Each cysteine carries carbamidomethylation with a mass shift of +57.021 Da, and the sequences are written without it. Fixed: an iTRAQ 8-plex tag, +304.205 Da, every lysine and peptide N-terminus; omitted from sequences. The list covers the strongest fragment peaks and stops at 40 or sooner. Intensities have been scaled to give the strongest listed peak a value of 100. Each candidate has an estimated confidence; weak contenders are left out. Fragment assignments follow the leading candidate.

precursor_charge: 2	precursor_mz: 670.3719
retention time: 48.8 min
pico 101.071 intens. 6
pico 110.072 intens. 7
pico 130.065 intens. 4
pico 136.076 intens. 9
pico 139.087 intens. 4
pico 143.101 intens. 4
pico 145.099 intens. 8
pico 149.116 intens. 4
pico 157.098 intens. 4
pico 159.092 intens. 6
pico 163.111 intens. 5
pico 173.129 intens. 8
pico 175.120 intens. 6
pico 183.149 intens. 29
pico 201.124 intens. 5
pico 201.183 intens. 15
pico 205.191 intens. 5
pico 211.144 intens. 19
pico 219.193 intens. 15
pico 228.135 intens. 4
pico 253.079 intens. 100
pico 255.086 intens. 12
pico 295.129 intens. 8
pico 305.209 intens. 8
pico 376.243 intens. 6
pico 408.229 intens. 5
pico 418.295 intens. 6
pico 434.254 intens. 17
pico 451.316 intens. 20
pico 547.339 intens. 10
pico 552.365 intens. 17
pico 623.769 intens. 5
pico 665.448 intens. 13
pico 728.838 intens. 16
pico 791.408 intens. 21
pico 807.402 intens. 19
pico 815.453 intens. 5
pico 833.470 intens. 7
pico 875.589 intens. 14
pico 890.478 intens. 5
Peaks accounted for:
- b2, 547.339
- y2, 295.129
- b5, 833.470
- b1, 418.295
- immonium Q, 101.071
- b5-H2O, 815.453
Interpretation: LEGQTIVFE [more likely than not]

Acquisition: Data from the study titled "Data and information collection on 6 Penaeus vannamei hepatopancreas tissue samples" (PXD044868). Sample species: Penaeus vannamei. Cleavage enzyme: trypsin. Which instrument? Q Exactive HF.